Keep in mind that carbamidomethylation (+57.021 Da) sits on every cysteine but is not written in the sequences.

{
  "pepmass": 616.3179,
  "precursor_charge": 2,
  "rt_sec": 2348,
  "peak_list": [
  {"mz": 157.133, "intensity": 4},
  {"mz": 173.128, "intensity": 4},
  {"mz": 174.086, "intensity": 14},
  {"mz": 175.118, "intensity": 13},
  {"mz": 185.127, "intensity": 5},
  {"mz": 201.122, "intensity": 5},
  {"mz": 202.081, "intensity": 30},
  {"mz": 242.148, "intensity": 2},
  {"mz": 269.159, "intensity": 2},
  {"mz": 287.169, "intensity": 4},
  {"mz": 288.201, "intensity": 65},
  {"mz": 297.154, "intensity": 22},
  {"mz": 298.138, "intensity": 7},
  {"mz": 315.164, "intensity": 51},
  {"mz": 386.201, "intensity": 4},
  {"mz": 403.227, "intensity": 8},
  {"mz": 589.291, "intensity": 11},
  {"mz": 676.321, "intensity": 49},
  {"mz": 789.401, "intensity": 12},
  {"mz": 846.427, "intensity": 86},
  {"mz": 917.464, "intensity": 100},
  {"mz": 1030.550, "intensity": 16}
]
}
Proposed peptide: NSLAGLSADDLR
Posterior probability: 0.99
Modified residues: none; Formula: C50H86N16O20; Calculated mass: 1230.6204 Da; Bond coverage: 9 of 11; Measured neutral mass: 1230.621 Da; Order taken from the database: N1-S2, A8-D9
Marked peaks:
157.133	int(LA-CO)
173.128	int(SL-CO)
174.086	a2
175.118	y1
185.127	int(LA)
201.122	int(SL)
202.081	b2
242.148	int(LAG)
287.169	a3
288.201	y2
297.154	b3-H2O
298.138	b3-NH3
315.164	b3
386.201	b4
403.227	y3
589.291	y5
676.321	y6
789.401	y7
846.427	y8
917.464	y9
1030.550	y10

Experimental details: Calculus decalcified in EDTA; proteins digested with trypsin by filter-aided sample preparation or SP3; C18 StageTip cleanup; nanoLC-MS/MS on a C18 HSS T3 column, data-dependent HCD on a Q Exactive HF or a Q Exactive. Sample conditions: organism: Homo sapiens; material: dental calculus (ancient). Peptides were generated by digestion with trypsin. Mass spectrometer used: Q Exactive HF.